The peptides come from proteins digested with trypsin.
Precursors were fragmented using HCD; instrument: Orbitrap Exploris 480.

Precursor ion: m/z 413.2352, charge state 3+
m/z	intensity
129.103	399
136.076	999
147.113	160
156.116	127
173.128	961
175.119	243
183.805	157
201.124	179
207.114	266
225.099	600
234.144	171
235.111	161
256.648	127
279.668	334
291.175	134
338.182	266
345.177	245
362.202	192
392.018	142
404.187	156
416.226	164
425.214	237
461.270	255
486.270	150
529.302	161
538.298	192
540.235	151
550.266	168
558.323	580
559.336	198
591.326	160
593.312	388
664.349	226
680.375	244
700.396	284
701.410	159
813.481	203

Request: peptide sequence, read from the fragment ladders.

Precursor record: m/z 413.2352 | charge 3+ | neutral mass 1236.684 Da.

y-ion ladder, read starting at the C-terminus, from H2O plus a proton (19.018):
y1 147.113: +128.095 = K
y2 234.144: +87.031 = S
y3 362.202: +128.058 = Q
y4 461.270: +99.068 = V
y5 558.323: +97.053 = P
y7 700.396: +142.073 = a gap consistent with A + A
y8 813.481: +113.085 = L/I
What is left from the last y ion to MH+: 424.21 = an open gap

b-ion series, N-terminus onward, starting at 1.007 (a proton):
b2 201.124: +200.117 = a gap, perhaps L/I + S, or T + V
b4 425.214: +224.090 = a gap, perhaps H + S
b5 538.298: +113.084 = L/I
b7 680.375: +142.077 = a gap consistent with A + A

Reading, N- to C-terminus: [gap 200.117][gap 224.090]L[gap 142.077]PVQSK (unresolved stretches are given as masses). L is written for L/I.

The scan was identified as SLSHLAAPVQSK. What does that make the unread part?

200.117 Da is SL, whose residues add up to 200.116.
224.090 Da is SH, whose residues add up to 224.091.
142.077 Da is AA, whose residues add up to 142.074.
Calculated mass 1236.683 Da; observed 1236.684 Da.

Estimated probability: 99%
Matched peaks: 147.113: y1 | 234.144: y2 | 362.202: y3 | 461.270: y4 | 558.323: y5 | 279.668: y5++ | 700.396: y7 | 813.481: y8 | 201.124: b2 | 425.214: b4 | 538.298: b5 | 680.375: b7 | 129.103: y1-H2O | 345.177: y3-NH3 | 591.326: b6-H2O | 173.128: a2 | 225.099: internal-SH | 338.182: internal-LSH